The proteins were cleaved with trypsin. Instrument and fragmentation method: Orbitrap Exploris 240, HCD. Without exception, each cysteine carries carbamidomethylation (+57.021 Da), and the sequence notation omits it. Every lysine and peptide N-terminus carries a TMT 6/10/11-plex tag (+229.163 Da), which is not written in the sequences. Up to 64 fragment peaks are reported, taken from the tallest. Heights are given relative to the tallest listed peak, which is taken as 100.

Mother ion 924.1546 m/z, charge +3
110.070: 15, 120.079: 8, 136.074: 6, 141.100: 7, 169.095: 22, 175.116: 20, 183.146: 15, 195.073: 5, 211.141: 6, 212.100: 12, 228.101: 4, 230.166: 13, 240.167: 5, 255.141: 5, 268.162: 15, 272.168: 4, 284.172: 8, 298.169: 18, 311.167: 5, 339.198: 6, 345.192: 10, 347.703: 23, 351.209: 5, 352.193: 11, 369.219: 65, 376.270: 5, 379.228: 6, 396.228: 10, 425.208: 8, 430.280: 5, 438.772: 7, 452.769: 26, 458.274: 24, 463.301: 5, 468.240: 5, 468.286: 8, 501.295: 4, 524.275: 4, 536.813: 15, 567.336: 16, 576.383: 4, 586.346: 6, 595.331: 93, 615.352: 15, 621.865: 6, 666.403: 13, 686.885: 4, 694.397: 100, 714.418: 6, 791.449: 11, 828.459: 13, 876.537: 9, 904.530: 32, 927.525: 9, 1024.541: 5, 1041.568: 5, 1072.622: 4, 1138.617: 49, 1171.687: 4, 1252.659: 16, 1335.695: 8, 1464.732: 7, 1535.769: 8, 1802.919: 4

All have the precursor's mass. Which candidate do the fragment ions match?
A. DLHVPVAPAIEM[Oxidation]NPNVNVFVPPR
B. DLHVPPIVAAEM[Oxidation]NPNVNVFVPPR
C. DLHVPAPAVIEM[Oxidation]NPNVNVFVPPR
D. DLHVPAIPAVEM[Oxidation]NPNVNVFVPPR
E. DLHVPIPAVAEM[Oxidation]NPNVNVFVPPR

Best fit: E

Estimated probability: 0.99
Matched peaks:
m/z 110.07: immonium H
m/z 120.08: immonium F
m/z 141.10: internal-PA-28
m/z 169.10: internal-PA
m/z 175.12: y1
m/z 183.15: internal-PI-28
m/z 211.14: internal-PI
m/z 212.10: internal-NP
m/z 230.17: cleaved tag
m/z 255.14: y2-17
m/z 268.16: internal-PAV
m/z 272.17: y2
m/z 298.17: b3(2+)
m/z 311.17: internal-PNV
m/z 339.20: internal-PAVA
m/z 345.19: b1
m/z 347.70: b4(2+)
m/z 351.21: y3-18
m/z 352.19: y3-17
m/z 369.22: y3
m/z 379.23: internal-PIPA
m/z 396.23: b5(2+)
m/z 425.21: internal-NPNV
m/z 430.28: a2
m/z 452.77: b6(2+)
m/z 458.27: b2
m/z 468.24: internal-PAVAE
m/z 468.29: y4
m/z 501.30: b7(2+)
m/z 524.28: internal-PNVNV
m/z 536.81: b8(2+)
m/z 567.34: a3
m/z 586.35: b9(2+)
m/z 595.33: b3
m/z 615.35: y5
m/z 621.87: b10(2+)
m/z 666.40: a4
m/z 694.40: b4
m/z 714.42: y6
m/z 791.45: b5
m/z 828.46: y7
m/z 876.54: a6
m/z 904.53: b6
m/z 927.53: y8
m/z 1024.54: y9-17
m/z 1041.57: y9
m/z 1072.62: b8
m/z 1138.62: y10
m/z 1171.69: b9
m/z 1252.66: y11
m/z 1335.70: y12-64
m/z 1464.73: y13-64
m/z 1535.77: y14-64
m/z 1802.92: y17-64